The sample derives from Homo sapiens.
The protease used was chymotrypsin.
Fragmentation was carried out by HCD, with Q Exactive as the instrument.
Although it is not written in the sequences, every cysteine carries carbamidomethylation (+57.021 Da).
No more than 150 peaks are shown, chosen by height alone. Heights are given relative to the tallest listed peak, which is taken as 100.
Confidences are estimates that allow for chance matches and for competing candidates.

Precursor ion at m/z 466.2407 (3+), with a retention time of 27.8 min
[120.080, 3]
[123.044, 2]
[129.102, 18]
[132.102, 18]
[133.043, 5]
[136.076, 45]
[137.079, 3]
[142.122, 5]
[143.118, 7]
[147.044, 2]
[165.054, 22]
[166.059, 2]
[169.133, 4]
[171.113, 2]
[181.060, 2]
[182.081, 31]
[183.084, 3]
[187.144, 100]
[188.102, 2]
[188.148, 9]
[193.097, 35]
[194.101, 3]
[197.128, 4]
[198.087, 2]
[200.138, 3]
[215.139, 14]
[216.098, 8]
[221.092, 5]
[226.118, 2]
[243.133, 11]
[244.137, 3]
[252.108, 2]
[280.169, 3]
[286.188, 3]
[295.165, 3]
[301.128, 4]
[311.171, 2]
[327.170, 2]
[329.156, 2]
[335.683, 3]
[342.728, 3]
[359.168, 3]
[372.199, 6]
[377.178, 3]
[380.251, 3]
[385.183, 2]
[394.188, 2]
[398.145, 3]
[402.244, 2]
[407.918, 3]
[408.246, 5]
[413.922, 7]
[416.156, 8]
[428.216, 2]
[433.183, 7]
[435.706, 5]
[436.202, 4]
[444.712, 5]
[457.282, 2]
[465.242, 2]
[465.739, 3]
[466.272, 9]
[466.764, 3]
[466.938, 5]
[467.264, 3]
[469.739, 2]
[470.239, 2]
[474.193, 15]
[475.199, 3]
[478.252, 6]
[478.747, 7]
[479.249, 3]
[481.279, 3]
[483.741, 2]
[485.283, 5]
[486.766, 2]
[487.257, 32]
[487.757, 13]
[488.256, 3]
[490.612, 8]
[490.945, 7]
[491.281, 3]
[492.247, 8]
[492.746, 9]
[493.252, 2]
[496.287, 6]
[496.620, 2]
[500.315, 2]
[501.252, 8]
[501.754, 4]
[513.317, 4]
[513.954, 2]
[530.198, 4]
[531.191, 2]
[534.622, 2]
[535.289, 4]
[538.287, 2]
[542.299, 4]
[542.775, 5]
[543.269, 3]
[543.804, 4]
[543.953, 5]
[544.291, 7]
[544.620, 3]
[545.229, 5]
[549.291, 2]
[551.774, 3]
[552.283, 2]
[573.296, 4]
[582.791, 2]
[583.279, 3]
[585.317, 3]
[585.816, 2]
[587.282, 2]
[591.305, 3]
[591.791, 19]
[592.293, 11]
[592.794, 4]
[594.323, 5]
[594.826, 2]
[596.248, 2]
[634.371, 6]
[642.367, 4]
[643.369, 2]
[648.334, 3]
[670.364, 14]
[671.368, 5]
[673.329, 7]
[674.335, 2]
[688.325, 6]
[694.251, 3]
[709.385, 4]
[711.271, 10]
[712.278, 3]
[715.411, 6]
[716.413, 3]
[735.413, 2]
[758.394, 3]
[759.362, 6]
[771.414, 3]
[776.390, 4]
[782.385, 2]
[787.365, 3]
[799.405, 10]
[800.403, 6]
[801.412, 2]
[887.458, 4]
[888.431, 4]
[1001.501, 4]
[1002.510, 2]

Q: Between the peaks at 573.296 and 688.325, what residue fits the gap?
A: The two peaks differ by 115.029; this matches asparagine (N) with deamidation, residue mass 115.027.

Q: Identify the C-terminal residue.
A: The residue is tyrosine (Y).

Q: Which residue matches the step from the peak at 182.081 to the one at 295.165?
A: Gap of 113.084 observed, consistent with residue mass 113.084 for leucine or isoleucine (L/I).

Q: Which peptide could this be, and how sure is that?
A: TISRDN[+0.9840]AKNTLY, high, 99%

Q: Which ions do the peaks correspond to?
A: {"182.08": "y1", "295.17": "y2", "709.39": "y6", "591.79": "y10^2+", "648.33": "y11^2+", "215.14": "b2", "573.30": "b5", "688.33": "b6", "759.36": "b7", "887.46": "b8", "1001.50": "b9", "501.25": "b9^2+", "551.77": "b10^2+", "492.25": "y4-H2O", "582.79": "y10-H2O^2+", "583.28": "y10-NH3^2+", "197.13": "b2-H2O", "542.78": "b10-H2O^2+", "543.27": "b10-NH3^2+", "187.14": "a2", "359.17": "int(SRD)", "474.19": "int(SRDN[+0.9840])", "136.08": "Imm-Y", "137.08": "Imm-Y M+1", "183.08": "y1 M+1", "188.15": "a2 M+1", "475.20": "int(SRDN[+0.9840]) M+1", "493.25": "y4-H2O M+1", "501.75": "b9^2+ M+1", "592.29": "y10^2+ M+1", "592.79": "y10^2+ M+2", "1002.51": "b9 M+1"}

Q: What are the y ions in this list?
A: y1, y2, y6, y10 and y11.

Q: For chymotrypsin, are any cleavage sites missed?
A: The missed-cleavage count is 1, with no cut after L11.

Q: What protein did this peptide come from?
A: Immunoglobulin heavy variable 3-74 (IGHV3-74, A0A0B4J1X5), residues 88 to 99.

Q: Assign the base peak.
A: For m/z 187.144, the assignment is a2: the first 2 residues (TI), charge 1+, minus CO.